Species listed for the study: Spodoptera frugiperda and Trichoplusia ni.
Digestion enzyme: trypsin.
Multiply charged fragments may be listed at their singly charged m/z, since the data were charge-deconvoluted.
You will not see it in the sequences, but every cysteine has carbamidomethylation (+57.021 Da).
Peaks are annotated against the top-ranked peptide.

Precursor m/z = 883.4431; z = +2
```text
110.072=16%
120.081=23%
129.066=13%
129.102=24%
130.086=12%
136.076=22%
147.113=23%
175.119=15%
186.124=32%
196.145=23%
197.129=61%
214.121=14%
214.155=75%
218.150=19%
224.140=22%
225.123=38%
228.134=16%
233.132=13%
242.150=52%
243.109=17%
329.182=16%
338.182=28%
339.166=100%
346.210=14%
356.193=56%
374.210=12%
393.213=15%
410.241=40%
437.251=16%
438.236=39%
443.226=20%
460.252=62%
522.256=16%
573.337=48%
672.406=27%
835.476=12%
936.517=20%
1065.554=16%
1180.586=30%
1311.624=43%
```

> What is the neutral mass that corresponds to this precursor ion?
(m/z − 1.00728) × 2 = 1764.872 Da.

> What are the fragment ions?
147.113  y1
218.150  y2
346.210  y3
460.252  y4
573.337  y5
672.406  y6
835.476  y7
936.517  y8
1065.554  y9
1180.586  y10
1311.624  y11
242.150  b2
356.193  b3
129.102  y1-H2O
130.086  y1-NH3
329.182  y3-NH3
443.226  y4-NH3
224.140  b2-H2O
225.123  b2-NH3
338.182  b3-H2O
339.166  b3-NH3
437.251  b4-H2O
438.236  b4-NH3
214.155  a2
186.124  internal NV-CO
214.121  internal NV
228.134  internal LN
243.109  internal NQ
136.076  immonium Y

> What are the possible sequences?
QLNVMDETYVINQAK 99%

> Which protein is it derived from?
Actin-related protein 6 (LOC118280059, A0A2H1W5Z0, Spodoptera frugiperda), residues 194 to 208 (not unique: other genes encoding it, 1).

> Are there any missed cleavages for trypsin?
No missed cleavages.

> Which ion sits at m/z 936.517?
The ion at m/z 936.517 is y8, corresponding to the last 8 residues (TYVINQAK), charge 1+.

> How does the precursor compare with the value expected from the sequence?
The calculated value is m/z 883.4431, and the resulting error is 0.0 ppm.